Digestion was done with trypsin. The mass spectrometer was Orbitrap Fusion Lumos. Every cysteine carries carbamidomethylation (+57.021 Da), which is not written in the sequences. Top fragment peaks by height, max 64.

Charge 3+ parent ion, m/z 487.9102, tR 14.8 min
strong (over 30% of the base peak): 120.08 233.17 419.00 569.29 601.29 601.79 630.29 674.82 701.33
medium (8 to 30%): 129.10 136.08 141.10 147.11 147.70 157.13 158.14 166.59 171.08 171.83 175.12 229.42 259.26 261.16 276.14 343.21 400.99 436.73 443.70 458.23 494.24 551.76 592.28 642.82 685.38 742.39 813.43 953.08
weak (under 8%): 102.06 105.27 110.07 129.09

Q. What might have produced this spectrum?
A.
1. IFVN(deam)DDRHVM(ox)AK (firm)

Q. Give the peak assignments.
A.
m/z 110.07: imm H
m/z 120.08: imm F
m/z 129.10: y1-H2O
m/z 147.11: y1
m/z 233.17: a2
m/z 261.16: b2
m/z 436.73: y7^2+
m/z 458.23: b4-NH3
m/z 494.24: y8^2+
m/z 551.76: y9^2+
m/z 569.29: y10-CH4SO^2+
m/z 592.28: y10-H2O^2+
m/z 601.29: y10^2+
m/z 642.82: y11-CH4SO^2+
m/z 674.82: y11^2+

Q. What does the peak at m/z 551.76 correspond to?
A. m/z 551.76, ion y9^2+, the last 9 residues (NDDRHVMAK), charge 2+.

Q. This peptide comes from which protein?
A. Interleukin enhancer-binding factor 3 (ILF3, Q12906), residues 6 to 17.

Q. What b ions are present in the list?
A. b2.

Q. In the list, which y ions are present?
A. y1, y7, y8, y9, y10 and y11.